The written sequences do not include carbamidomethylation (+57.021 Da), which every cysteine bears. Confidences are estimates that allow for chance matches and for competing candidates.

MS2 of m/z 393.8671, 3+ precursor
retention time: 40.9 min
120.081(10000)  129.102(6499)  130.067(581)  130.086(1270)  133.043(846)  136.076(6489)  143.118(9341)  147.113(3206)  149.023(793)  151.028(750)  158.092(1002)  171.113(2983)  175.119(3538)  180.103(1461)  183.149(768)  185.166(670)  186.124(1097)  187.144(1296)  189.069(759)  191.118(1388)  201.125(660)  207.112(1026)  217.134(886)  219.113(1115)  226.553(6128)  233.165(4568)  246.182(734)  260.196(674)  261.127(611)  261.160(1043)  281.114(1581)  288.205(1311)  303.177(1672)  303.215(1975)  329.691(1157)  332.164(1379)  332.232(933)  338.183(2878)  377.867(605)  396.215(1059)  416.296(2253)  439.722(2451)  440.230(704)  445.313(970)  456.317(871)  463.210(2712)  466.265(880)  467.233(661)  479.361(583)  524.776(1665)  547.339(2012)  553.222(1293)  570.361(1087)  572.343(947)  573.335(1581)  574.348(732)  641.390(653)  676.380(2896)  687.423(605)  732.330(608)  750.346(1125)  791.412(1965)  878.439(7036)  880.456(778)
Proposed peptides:
  MGLSDEMIRK [confident]
Modifications: none | Calculated monoisotopic mass: 1178.5788 Da | Mass error: +0.6 ppm | Intensity explained: 28% | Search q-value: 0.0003 | Taxon: Fervidobacterium changbaicum | Observed mass: 1178.579 Da | Order not shown by the fragments: none
Annotated peaks:
147.113: y1
303.215: y2
416.296: y3
547.339: y4
676.380: y5
791.412: y6
878.439: y7
439.722: y7++
524.776: y9++
189.069: b2
129.102: y1-H2O
130.086: y1-NH3
329.691: y5-H2O++

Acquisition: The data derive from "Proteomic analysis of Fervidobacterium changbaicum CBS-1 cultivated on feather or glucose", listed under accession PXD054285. Biological source: Fervidobacterium changbaicum. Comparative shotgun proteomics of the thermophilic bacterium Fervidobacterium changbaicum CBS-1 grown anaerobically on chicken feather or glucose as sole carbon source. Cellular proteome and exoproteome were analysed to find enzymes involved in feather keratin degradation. Sample details: strain: CBS-1; genome: CP026721. The peptides come from proteins digested with trypsin. Mass spectrometer: Orbitrap Exploris 480.